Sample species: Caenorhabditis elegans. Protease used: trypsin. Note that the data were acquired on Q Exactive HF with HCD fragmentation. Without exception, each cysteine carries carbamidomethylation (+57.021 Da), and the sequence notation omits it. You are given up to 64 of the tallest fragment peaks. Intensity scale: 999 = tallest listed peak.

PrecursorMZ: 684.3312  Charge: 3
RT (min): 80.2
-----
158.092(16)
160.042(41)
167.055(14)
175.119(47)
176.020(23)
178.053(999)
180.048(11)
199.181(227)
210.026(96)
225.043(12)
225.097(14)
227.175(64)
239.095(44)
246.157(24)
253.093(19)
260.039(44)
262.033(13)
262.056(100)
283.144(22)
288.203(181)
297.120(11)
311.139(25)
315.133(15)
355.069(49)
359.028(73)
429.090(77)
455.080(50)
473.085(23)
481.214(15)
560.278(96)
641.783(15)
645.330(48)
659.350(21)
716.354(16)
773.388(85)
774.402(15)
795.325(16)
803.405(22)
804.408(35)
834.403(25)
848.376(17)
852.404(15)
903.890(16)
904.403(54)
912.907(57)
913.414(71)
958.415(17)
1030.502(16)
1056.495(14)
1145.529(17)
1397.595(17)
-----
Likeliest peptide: LIENAIDHDEQGAGNADLR [confident, 99%]
Elemental formula: C84H135N27O33
Calculated monoisotopic mass: 2049.9716 Da
Error: +0.1 ppm
Species: Caenorhabditis elegans
Precursor neutral mass: 2049.972 Da
Residues whose order the peaks leave open: N4-I6, E10-Q11, G12-A13, G14-D17
Peak annotations:
-----
158.092(16) "y1-NH3"
160.042(41) "?"
167.055(14) "?"
175.119(47) "y1"
176.020(23) "?"
178.053(999) "?"
180.048(11) "?"
199.181(227) "a2"
210.026(96) "?"
225.043(12) "?"
225.097(14) "?"
227.175(64) "b2"
239.095(44) "?"
246.157(24) "?"
253.093(19) "?"
260.039(44) "?"
262.033(13) "?"
262.056(100) "?"
283.144(22) "?"
288.203(181) "y2"
297.120(11) "?"
311.139(25) "?"
315.133(15) "?"
355.069(49) "?"
359.028(73) "?"
429.090(77) "?"
455.080(50) "?"
473.085(23) "?"
481.214(15) "?"
560.278(96) "?"
641.783(15) "y12 2+"
645.330(48) "y6"
659.350(21) "?"
716.354(16) "?"
773.388(85) "y8"
774.402(15) "?"
795.325(16) "?"
803.405(22) "?"
804.408(35) "?"
834.403(25) "?"
848.376(17) "y16 2+"
852.404(15) "?"
903.890(16) "y17-H2O 2+"
904.403(54) "y17-NH3 2+"
912.907(57) "y17 2+"
913.414(71) "y17 2+ iso1"
958.415(17) "?"
1030.502(16) "y10"
1056.495(14) "?"
1145.529(17) "y11"
1397.595(17) "y13"
-----